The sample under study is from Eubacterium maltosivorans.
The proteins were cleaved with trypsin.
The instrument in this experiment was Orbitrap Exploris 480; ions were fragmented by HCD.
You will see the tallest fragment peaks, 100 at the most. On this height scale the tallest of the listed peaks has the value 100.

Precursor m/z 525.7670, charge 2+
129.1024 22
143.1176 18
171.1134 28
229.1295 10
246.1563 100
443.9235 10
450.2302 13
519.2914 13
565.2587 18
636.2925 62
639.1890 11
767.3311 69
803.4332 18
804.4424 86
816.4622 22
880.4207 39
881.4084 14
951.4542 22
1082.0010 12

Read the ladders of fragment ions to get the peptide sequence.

The 2+ precursor ion, m/z 525.7670, has neutral mass 1049.519 Da.

Beginning at water plus a proton (19.018), read the y ions from the C-terminus:
y? 450.2302: +431.2124 = an unread stretch
y? 565.2587: +115.0285 = D
y? 636.2925: +71.0338 = A
y? 767.3311: +131.0386 = M
y? 880.4207: +113.0896 = L/I
y? 951.4542: +71.0335 = A
Mass difference, last y ion to MH+: 99.07 = V

That gives VALMAD[gap 431.2124]; these steps do not settle the rest. Leu and Ile weigh the same, so both are written L.

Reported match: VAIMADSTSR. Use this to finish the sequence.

431.2124: STSR, 431.213 by calculation
Peptide mass: 1049.518 Da (calculated).

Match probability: 99%
Ion assignments: 143.1176 is a2, 171.1134 is b2, 450.2302 is y4, 565.2587 is y5, 636.2925 is y6, 767.3311 is y7, 880.4207 is y8, 951.4542 is y9